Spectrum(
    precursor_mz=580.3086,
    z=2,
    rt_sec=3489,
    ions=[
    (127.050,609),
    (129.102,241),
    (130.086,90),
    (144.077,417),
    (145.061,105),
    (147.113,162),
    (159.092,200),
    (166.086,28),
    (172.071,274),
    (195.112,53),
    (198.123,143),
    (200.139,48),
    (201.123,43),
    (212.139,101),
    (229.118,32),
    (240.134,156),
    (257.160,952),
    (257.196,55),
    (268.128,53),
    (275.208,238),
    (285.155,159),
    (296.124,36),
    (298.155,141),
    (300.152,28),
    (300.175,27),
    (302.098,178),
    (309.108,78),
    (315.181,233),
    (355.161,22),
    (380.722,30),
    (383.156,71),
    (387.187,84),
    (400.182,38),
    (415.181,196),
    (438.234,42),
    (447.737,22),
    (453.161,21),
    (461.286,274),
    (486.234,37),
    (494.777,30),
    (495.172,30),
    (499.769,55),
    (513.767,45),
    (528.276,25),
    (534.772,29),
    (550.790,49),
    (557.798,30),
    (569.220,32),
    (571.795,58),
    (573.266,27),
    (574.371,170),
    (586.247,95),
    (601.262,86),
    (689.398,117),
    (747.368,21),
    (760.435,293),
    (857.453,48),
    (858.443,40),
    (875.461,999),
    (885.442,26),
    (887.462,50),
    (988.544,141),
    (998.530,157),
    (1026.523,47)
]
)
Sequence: (+57.02)-NLDADIWKK [tentative]
Fragment annotation:
- y1-H2O, 129.102
- y1-NH3, 130.086
- a1, 144.077
- y1, 147.113
- imm(W), 159.092
- b1, 172.071
- int. LD-CO, 201.123
- int. LD, 229.118
- a2, 257.160
- y2-H2O, 257.196
- b2-NH3, 268.128
- y2, 275.208
- b2, 285.155
- int. DAD, 302.098
- int. WK, 315.181
- y6++, 380.722
- b3-NH3, 383.156
- b3, 400.182
- int. LDAD, 415.181
- y7++, 438.234
- y3, 461.286
- int. ADIW, 486.234
- y8++, 494.777
- b5-NH3, 569.220
- prec-NH3++, 571.795
- y4, 574.371
- b5, 586.247
- y5, 689.398
- y6, 760.435
- y7-H2O, 857.453
- y7-NH3, 858.443
- y7, 875.461
- y8, 988.544

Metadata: The digest was prepared with trypsin. Fragment spectra were generated by HCD and measured on Orbitrap Exploris 480.